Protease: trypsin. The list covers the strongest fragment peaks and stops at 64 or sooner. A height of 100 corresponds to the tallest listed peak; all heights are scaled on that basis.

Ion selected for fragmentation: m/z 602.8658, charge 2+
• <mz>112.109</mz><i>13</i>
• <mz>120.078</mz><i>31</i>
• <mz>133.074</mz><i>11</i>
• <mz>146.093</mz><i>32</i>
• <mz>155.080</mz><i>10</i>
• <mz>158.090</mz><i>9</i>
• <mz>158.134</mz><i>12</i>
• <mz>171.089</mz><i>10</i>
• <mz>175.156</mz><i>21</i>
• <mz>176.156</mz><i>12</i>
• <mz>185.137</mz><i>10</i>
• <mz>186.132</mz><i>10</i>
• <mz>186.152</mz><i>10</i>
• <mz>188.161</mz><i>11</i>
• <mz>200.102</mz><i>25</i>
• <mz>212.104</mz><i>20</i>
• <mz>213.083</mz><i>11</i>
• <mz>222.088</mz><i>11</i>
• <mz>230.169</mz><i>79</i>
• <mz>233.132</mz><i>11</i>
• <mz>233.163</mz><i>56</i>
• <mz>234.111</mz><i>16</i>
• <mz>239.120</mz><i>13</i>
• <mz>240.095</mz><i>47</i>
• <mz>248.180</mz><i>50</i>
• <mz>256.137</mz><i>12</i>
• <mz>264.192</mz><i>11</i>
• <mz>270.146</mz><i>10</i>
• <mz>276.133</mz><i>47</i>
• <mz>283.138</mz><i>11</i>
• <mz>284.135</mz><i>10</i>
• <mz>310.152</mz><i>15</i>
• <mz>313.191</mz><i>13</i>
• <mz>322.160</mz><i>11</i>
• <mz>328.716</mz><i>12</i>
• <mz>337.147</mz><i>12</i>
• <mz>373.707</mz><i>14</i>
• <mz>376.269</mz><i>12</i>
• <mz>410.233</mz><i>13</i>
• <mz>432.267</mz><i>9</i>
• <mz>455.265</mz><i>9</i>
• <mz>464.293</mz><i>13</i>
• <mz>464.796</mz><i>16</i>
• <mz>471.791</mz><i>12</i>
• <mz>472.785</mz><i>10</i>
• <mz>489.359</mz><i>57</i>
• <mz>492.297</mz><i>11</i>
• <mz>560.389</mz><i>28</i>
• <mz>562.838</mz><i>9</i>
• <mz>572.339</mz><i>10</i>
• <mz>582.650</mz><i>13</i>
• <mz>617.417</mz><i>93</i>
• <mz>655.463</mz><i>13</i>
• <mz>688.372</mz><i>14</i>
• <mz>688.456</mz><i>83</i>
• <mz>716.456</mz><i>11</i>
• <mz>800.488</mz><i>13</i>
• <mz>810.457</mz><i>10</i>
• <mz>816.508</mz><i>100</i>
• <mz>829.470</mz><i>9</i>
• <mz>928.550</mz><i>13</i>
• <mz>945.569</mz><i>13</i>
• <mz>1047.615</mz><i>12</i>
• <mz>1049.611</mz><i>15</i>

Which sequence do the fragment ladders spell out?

For precursor m/z 602.8658 and charge 2+: neutral mass 1203.717 Da.

Beginning at water plus a proton (19.018), read the y ions from the C-terminus:
y1 376.269: +357.251 = K(+229.16)
y2 489.359: +113.090 = L/I
y3 560.389: +71.030 = A
y4 617.417: +57.028 = G
y5 688.456: +71.039 = A
y6 816.508: +128.052 = Q
Spacing between the final y ion and MH+: 388.22 = a gap, left open

That gives {388.22}QAGALK[TMT6plex]; these steps do not settle the rest. L = Leu or Ile.

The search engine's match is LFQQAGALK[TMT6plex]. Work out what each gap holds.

Gap 388.22 -> LFQ (388.211)
Whole peptide: calculated 1203.718 Da, measured 1203.717.

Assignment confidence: 99%
Ion assignments:
m/z 376.269: y1
m/z 489.359: y2
m/z 560.389: y3
m/z 617.417: y4
m/z 688.456: y5
m/z 816.508: y6
m/z 472.785: y7^2
m/z 829.470: b8
m/z 233.163: a2
m/z 200.102: internal AGA
m/z 120.078: Imm-F
m/z 230.169: whole tag